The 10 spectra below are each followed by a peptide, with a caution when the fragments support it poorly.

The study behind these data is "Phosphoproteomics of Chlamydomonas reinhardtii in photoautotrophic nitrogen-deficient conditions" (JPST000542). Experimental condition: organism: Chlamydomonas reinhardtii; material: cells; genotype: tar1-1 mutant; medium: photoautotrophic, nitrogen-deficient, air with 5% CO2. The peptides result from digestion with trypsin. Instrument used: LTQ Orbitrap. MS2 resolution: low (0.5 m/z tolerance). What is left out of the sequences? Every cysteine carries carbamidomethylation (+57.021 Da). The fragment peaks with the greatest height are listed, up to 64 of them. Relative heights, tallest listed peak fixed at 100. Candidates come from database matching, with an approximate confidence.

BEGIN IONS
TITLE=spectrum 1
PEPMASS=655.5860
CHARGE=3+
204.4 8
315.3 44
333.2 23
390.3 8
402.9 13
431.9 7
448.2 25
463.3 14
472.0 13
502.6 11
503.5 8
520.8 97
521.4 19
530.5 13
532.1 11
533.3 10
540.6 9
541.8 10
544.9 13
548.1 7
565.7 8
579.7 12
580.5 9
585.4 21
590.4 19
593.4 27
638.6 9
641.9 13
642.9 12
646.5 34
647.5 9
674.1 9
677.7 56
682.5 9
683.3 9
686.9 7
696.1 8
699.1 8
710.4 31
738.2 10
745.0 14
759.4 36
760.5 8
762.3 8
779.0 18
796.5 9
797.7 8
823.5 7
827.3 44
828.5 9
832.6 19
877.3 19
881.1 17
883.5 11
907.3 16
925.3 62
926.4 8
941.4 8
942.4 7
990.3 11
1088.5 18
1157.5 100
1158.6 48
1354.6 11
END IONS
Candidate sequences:
1) LTGDS[Phospho]ELEYS[Phospho]VYDEGK, moderate
2) LT[Phospho]GDSELEYS[Phospho]VYDEGK, very weak
Localization is not certain.
Neutral mass: 1963.736 Da
Assignments, assuming the first:
- 1157.5: b10-H3PO4
- 520.8: y8²⁺
- 925.3: b8
- 677.7: b11²⁺
- 1158.6: b10-H3PO4 M+1
- 827.3: b8-H3PO4 or y14-H3PO4²⁺
- 759.4: b12²⁺
- 710.4: y6
- 448.2: y4
- 333.2: y3
- 585.4: y9²⁺
- 832.6: b14-H3PO4²⁺
- 877.3: y7
- 1088.5: b9
- 463.3: b8²⁺
- 544.9: b9²⁺
- 641.9: y10²⁺
- 579.7: b10-H3PO4²⁺
- 1354.6: b11
- 683.3: b6
- 390.3: y7-H3PO4²⁺

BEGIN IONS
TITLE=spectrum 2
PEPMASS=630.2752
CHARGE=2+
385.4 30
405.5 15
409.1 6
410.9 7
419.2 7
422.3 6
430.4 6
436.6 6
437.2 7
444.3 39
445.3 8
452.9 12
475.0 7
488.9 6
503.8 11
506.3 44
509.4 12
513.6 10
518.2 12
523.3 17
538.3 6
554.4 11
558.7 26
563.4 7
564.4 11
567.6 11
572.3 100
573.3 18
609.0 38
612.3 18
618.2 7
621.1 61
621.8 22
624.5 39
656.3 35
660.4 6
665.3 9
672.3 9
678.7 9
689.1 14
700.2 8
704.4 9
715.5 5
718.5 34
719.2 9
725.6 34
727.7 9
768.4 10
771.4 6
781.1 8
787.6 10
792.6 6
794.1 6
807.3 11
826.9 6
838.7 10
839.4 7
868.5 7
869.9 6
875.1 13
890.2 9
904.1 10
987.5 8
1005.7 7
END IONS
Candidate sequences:
1) S[Phospho]SS[Phospho]LTAPAPLR, weak
2) SS[Phospho]S[Phospho]LTAPAPLR, very weak
3) S[Phospho]S[Phospho]SLTAPAPLR, very weak
Localization is not certain.
Neutral mass: 1258.536 Da
Assignments, assuming the first:
- 621.1: precursor-H2O²⁺
- 624.5: y6
- 725.6: y7
- 385.4: y3
- 838.7: y8
- 437.2: b4-H3PO4
- 1005.7: y9
- 618.2: b5-H2O
- 422.3: b3
- 538.3: b5-H3PO4

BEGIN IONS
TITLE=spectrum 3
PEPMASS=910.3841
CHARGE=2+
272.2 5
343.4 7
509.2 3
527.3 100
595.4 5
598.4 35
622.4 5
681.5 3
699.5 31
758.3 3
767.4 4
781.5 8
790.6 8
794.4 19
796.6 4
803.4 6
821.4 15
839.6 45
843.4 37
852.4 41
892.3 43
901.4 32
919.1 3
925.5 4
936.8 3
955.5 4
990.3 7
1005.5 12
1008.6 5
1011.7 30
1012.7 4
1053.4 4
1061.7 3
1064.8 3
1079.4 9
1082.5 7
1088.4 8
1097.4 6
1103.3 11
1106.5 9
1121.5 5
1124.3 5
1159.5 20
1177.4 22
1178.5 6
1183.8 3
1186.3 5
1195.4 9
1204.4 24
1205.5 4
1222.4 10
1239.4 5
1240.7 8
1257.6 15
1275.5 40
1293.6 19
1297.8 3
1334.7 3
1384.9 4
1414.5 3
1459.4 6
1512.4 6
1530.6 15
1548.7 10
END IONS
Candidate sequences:
1) TSS[Phospho]S[Phospho]GGTAGAALTAPSAPR, very weak
2) T[Phospho]S[Phospho]SSGGTAGAALTAPSAPR, very weak
3) T[Phospho]SS[Phospho]SGGTAGAALTAPSAPR, very weak
4) TS[Phospho]S[Phospho]SGGTAGAALTAPSAPR, very weak
Localization is not certain.
Neutral mass: 1818.754 Da
Assignments, assuming the first:
- 527.3: y5
- 1275.5: b14-H2O
- 598.4: y6
- 901.4: precursor-H2O²⁺
- 699.5: y7
- 1011.7: y11
- 1204.4: b13-H2O
- 794.4: y8-H2O
- 1293.6: b14
- 1530.6: b17-H2O
- 1103.3: b12-H2O
- 1222.4: b13
- 1548.7: b17
- 1195.4: b14-H3PO4
- 1240.7: y14
- 1082.5: y12
- 343.4: y3
- 990.3: b11-H2O
- 272.2: y2
- 1121.5: b12
- 767.4: y17-H3PO4²⁺
- 1012.7: y11 M+1
- 1205.5: b13-H2O M+1
- 1297.8: y15
- 1064.8: y12-H2O
- 681.5: y7-H2O
- 1183.8: y13

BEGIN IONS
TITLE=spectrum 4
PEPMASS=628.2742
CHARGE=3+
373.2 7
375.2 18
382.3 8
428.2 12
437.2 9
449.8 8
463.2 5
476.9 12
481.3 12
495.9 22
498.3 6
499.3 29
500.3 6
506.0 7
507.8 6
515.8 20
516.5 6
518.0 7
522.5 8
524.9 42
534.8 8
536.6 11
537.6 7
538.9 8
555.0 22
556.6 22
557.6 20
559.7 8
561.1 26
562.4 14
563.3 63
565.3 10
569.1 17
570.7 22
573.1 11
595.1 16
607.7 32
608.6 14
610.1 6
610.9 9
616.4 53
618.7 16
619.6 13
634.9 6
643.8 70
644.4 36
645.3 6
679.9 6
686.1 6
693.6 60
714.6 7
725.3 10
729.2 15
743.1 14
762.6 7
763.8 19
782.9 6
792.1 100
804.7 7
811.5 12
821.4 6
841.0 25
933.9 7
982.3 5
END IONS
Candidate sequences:
1) TTGS[Phospho]AVAS[Phospho]PTTGYRPTR, strong
Share of listed intensity explained: 35%; Neutral mass: 1881.801 Da
Assignments:
- 792.1: y15-H3PO4²⁺
- 643.8: y11²⁺
- 693.6: y12²⁺
- 524.9: y9²⁺
- 499.3: b6-H3PO4
- 561.1: y15³⁺
- 841.0: y15²⁺
- 729.2: y13²⁺
- 373.2: y3
- 498.3: b5
- 500.3: b6-H3PO4 M+1
- 679.9: y13-H3PO4²⁺

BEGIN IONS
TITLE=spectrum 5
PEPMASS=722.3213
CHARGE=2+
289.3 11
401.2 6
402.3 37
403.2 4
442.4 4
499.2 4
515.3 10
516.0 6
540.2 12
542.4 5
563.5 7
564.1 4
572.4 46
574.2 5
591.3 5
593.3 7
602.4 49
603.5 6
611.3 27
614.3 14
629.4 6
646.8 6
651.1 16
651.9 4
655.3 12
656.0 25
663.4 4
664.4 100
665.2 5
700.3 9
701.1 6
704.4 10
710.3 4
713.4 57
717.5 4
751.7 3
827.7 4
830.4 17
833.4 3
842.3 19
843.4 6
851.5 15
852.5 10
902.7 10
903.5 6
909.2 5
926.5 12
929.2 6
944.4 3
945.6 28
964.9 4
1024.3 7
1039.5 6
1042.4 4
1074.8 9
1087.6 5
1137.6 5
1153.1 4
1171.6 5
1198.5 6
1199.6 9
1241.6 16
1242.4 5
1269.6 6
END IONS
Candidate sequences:
1) TTS[Phospho]EDLDSILNR, strong
Share of listed intensity explained: 49%; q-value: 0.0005; Neutral mass: 1442.628 Da
Assignments:
- 713.4: precursor-H2O²⁺
- 602.4: y5
- 572.4: y10-H3PO4²⁺
- 402.3: y3
- 945.6: y8
- 842.3: b7
- 830.4: y7
- 1241.6: y10
- 614.3: b5
- 289.3: y2
- 515.3: y4
- 1074.8: y9
- 603.5: y5 M+1
- 629.4: b6-H3PO4
- 929.2: b8
- 1269.6: b11
- 843.4: b7 M+1
- 401.2: b4-H3PO4
- 1242.4: y10 M+1
- 1171.6: b11-H3PO4
- 1137.6: b10-H2O
- 499.2: b4
- 717.5: y6
- 1042.4: b9
- 403.2: y3 M+1
- 944.4: b9-H3PO4

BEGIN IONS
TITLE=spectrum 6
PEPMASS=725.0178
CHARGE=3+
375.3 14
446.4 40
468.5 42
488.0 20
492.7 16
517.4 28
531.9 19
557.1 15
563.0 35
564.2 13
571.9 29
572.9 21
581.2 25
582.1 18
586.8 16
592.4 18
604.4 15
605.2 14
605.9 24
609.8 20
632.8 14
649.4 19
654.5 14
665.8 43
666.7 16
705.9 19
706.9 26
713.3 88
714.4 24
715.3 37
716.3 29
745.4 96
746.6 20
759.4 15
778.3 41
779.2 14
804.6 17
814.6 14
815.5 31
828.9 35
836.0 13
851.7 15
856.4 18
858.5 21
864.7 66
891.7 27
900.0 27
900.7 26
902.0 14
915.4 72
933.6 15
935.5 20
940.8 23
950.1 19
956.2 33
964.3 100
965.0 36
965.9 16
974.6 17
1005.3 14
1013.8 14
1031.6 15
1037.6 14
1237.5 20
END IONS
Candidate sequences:
1) VFTKQS[Phospho]TEEQGLDLAAVEK, weak
2) VFTKQST[Phospho]EEQGLDLAAVEK, very weak
3) VFT[Phospho]KQSTEEQGLDLAAVEK, very weak
Localization is not certain.
Neutral mass: 2172.032 Da
Assignments, assuming the first:
- 964.3: y17²⁺
- 745.4: y7
- 915.4: y9
- 864.7: b15²⁺
- 665.8: b12-H3PO4²⁺
- 446.4: y4
- 715.3: b12²⁺
- 965.0: b18-H3PO4²⁺
- 828.9: b14²⁺
- 815.5: b15-H3PO4²⁺
- 517.4: y5
- 900.0: b16²⁺
- 581.2: b10-H3PO4²⁺
- 858.5: y8
- 586.8: y11²⁺
- 604.4: b5
- 375.3: y3
- 1037.6: y18²⁺

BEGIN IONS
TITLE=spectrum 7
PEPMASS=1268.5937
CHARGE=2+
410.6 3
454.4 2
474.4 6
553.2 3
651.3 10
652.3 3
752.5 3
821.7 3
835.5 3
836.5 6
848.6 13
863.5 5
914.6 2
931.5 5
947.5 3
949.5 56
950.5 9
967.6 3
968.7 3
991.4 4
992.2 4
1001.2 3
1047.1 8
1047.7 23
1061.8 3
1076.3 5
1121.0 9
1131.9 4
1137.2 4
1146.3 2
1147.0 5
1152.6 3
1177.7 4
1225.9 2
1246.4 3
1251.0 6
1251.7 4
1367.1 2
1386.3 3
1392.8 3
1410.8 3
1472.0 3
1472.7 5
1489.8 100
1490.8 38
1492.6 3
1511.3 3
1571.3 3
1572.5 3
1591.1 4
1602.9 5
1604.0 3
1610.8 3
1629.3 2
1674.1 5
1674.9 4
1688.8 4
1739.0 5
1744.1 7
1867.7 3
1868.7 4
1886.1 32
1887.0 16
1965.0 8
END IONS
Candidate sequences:
1) VVS[Phospho]GLDPDAIPSDENVSSSLPTTR, strong
Share of listed intensity explained: 74%; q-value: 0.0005; Neutral mass: 2535.173 Da
Assignments:
- 1489.8: y14
- 949.5: b10-H3PO4
- 1490.8: y14 M+1
- 1886.1: y18
- 1047.7: b10
- 1887.0: y18 M+1
- 848.6: y8
- 651.3: b6
- 950.5: b10-H3PO4 M+1
- 1121.0: y22-H3PO4²⁺
- 1965.0: b20-H3PO4
- 474.4: y4
- 836.5: b9-H3PO4
- 1602.9: y15
- 1674.1: y16
- 863.5: b8
- 1688.8: b16
- 1674.9: y16 M+1
- 1591.1: b16-H3PO4
- 1001.2: y19²⁺
- 1061.8: y10
- 652.3: b6 M+1
- 553.2: b6-H3PO4
- 1392.8: y13
- 947.5: y9
- 1604.0: y15 M+1
- 835.5: a8

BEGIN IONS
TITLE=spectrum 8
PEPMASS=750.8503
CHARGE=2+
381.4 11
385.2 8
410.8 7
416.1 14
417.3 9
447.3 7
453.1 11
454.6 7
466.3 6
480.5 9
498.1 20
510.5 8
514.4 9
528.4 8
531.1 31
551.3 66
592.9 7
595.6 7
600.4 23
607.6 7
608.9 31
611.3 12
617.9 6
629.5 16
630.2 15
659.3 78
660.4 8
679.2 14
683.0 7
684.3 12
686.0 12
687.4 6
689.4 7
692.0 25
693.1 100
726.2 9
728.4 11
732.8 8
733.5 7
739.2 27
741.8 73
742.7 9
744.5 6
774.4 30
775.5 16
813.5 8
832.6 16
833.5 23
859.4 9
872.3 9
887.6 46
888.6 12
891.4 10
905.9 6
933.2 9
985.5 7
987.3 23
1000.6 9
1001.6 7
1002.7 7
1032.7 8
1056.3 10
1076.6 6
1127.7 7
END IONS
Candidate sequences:
1) SVDTLLDKDS[Phospho]ATR, weak
2) SVDTLLDKDSAT[Phospho]R, weak
Localization is not certain.
Neutral mass: 1499.686 Da
Assignments, assuming the first:
- 659.3: y6-H3PO4
- 741.8: precursor-H2O²⁺
- 551.3: y10-H3PO4²⁺
- 887.6: y8-H3PO4
- 608.9: y11-H3PO4²⁺
- 774.4: y7-H3PO4
- 600.4: y10²⁺
- 775.5: y7-H3PO4 M+1
- 629.5: b6 or y5
- 888.6: y8-H3PO4 M+1
- 611.3: y5-H2O or b6-H2O
- 1000.6: y9-H3PO4
- 514.4: y4
- 872.3: y7
- 660.4: y6-H3PO4 M+1
- 385.2: b4-H2O
- 1127.7: b11-H3PO4
- 1001.6: y9-H3PO4 M+1
- 985.5: y8
- 744.5: b7

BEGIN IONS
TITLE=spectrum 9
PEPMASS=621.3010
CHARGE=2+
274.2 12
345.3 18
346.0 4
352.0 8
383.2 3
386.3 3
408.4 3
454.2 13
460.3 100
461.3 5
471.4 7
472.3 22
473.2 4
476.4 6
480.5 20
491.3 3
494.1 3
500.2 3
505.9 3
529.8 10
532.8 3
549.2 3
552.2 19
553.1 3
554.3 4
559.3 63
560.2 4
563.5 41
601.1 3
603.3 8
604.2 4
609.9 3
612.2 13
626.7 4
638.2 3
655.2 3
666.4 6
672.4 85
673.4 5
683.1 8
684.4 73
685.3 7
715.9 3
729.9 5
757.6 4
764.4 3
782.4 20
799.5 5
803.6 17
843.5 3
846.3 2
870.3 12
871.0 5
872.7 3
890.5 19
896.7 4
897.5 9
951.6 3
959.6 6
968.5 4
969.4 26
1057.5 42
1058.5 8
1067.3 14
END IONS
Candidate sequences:
1) AIS[Phospho]SMLVDAVR, very strong
Share of listed intensity explained: 74%; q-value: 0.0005; Neutral mass: 1240.587 Da
Assignments:
- 460.3: y4
- 672.4: y6
- 684.4: b7-H3PO4
- 559.3: y5
- 1057.5: y9
- 969.4: b10-H3PO4
- 472.3: b5-H3PO4
- 782.4: b7
- 480.5: y9-H3PO4²⁺
- 890.5: y8
- 552.2: b5-H2O
- 345.3: y3
- 803.6: y7
- 612.2: precursor-H2O²⁺
- 274.2: y2
- 897.5: b8
- 1058.5: y9 M+1
- 685.3: b7-H3PO4 M+1
- 959.6: y9-H3PO4
- 673.4: y6 M+1
- 461.3: y4 M+1
- 799.5: b8-H3PO4
- 473.2: b5-H3PO4 M+1
- 968.5: b9
- 560.2: y5 M+1
- 764.4: b7-H2O
- 553.1: b5-H2O M+1

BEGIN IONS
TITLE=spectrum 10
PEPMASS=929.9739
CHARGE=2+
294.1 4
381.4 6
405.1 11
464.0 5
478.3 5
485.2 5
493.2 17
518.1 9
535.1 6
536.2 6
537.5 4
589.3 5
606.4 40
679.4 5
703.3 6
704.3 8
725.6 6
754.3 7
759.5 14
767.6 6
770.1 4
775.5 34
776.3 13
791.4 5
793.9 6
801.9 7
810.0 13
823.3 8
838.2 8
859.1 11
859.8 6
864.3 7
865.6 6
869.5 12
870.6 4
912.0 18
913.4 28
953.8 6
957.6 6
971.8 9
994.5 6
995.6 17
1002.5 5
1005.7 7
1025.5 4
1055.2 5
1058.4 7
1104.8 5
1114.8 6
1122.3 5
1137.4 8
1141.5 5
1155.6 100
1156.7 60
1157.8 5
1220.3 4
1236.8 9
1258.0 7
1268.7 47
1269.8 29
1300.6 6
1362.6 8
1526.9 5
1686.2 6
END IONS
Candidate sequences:
1) AAS[Phospho]PALLPSPGLGSVQASR, very strong
Share of listed intensity explained: 50%; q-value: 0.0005; Neutral mass: 1857.933 Da
Assignments:
- 1155.6: y12
- 1156.7: y12 M+1
- 1268.7: y13
- 606.4: b7-H3PO4
- 775.5: y16²⁺
- 1269.8: y13 M+1
- 493.2: b6-H3PO4
- 810.0: y17-H3PO4²⁺
- 859.1: y17²⁺
- 703.3: b8-H3PO4
- 1300.6: b15-H3PO4
- 1526.9: b16
- 478.3: b5
- 1025.5: b11-NH3